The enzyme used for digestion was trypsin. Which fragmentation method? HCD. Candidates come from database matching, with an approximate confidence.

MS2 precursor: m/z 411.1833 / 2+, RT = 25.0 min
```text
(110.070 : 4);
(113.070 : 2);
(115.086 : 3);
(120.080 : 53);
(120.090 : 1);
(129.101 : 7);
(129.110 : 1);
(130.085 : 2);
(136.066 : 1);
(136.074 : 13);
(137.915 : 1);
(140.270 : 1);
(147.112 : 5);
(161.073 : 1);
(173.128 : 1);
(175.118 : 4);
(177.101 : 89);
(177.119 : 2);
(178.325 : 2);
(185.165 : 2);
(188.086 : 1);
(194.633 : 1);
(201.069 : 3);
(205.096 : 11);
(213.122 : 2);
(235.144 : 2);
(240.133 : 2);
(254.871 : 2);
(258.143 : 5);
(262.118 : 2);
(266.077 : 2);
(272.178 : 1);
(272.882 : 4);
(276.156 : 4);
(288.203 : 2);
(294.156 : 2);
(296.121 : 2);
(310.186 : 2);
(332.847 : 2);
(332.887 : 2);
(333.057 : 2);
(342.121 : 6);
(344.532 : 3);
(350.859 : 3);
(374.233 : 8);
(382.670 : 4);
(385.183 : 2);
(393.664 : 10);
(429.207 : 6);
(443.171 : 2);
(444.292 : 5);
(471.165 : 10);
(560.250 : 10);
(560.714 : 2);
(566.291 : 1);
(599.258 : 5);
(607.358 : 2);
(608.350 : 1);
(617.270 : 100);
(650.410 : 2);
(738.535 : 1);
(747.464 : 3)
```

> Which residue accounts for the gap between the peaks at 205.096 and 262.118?
The spacing comes out at 57.022. That corresponds to glycine (G), residue mass 57.021.

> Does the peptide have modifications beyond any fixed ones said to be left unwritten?
Yes - oxidation on M4.

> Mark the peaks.
immonium H at 110.070 | immonium F at 120.080 | y1-H2O at 129.101 | y1-NH3 at 130.085 | y1 at 147.112 | a2 at 177.101 | b2 at 205.096 | y2-H2O at 258.143 | b3 at 262.118 | y2 at 276.156 | int. GM[Oxidation]H at 342.121 | y6^2 at 382.670 | int. GM[Oxidation]HE at 471.165 | y4 at 560.250 | y5-H2O at 599.258 | y5 at 617.270

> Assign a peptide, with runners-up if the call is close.
  GFGM[Oxidation]HEK [0.95]

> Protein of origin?
6-phosphogluconate dehydrogenase, decarboxylating (AAT19DRAFT_15167, A0A2T0A6H7, Rhodotorula toruloides), residues 209 to 215; the same sequence is also encoded elsewhere (other genes: 3).

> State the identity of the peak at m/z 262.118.
m/z: 262.118 | Ion: b3 | Description: the first 3 residues (GFG), charge 1+

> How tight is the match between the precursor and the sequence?
Since the calculated m/z is 411.1842, the error works out to -2.1 ppm.